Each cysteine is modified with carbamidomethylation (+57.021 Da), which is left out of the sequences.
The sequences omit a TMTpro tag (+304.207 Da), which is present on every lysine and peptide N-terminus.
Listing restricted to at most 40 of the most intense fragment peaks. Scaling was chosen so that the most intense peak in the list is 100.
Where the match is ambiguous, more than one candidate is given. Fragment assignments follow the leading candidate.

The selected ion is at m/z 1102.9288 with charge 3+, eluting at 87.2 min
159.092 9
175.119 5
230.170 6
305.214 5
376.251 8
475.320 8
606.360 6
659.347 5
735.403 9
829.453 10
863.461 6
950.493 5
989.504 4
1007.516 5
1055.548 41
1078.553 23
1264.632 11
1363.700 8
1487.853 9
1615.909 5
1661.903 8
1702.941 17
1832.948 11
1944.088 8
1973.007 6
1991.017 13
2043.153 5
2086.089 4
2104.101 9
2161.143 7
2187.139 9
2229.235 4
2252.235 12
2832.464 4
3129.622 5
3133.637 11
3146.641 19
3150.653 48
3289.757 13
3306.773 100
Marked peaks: y1 +R at 175.119 | y5 at 659.347 | y7 +GI at 829.453 | y9 +PE at 1055.548 | y10 +K at 1487.853 | y11 +Q at 1615.909 | y12 +S at 1702.941 | y14 +QL at 1944.088 | y15 +V at 2043.153 | y16 +W at 2229.235 | y22 at 2832.464 | b1 +A at 376.251 | b2 +V at 475.320 | b3 +M at 606.360 | b4 +E at 735.403 | b5 +Q at 863.461 | b6 +S at 950.493 | b7 +G at 1007.516 | b8 +A at 1078.553 | b9 +W at 1264.632 | b10 +V at 1363.700 | b15 at 2252.235 | b7-H2O at 989.504 | precursor at 3306.773 | immonium W at 159.092 | tag ion at 305.214
Likeliest peptide: AVMEQSGAWVQLSQKPEGINLQER (very high, 99%)
Chemical formula: C132[13C]14H238N36[15N]4O44S | Calculated monoisotopic mass: 3305.7687 Da | Precursor error: -1.3 ppm | Intensity explained: 66% | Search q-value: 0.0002 | Neutral mass: 3305.765 Da

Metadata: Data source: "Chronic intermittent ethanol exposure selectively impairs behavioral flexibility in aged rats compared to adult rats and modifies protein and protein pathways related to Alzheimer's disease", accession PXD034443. The sample was taken from Rattus norvegicus. Peptides were produced with trypsin as the protease. Data acquired on Q Exactive HF.